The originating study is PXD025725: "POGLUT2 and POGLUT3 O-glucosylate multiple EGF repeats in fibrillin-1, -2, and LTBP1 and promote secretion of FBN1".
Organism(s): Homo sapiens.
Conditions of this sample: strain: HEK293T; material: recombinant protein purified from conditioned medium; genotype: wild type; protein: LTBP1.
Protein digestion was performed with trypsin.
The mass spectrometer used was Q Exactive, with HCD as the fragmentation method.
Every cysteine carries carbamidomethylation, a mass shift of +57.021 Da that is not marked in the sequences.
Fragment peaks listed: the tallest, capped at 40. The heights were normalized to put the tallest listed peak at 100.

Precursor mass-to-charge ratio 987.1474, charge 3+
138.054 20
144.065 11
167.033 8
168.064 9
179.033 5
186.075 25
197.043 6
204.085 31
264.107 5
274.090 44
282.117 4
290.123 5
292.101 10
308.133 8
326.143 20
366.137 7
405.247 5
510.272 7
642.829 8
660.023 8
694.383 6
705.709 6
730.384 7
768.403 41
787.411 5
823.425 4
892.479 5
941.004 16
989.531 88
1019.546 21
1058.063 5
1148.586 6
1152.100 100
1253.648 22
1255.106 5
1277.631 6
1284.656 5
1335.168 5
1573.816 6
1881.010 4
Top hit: STHPPPLPAKEEPVEALTFSR and O-linked sugar of composition HexNAc1Hex1NeuAc1 (+656.228 Da), position not fixed by the fragments, 90%
Explained peaks:
HexNAc fragment oxonium	138.054
HexNAc fragment oxonium	144.065
HexNAc-2H2O oxonium	168.064
HexNAc-H2O oxonium	186.075
HexNAc oxonium	204.085
NeuAc-H2O oxonium	274.090
NeuAc oxonium	292.101
b3-H2O	308.133
b3	326.143
HexHexNAc oxonium	366.137
int PPPL	405.247
b12++	642.829
y18+++	660.023
y6	694.383
y19+++	705.709
b7	730.384
Y0+++	768.403
y14++	787.411
y7	823.425
y16++	892.479
y17++	941.004
y18++	989.531
y9	1019.546
y19++	1058.063
y10	1148.586
Y0++	1152.100
Y1++	1253.648
y11	1277.631
b12	1284.656
y14	1573.816
y17	1881.010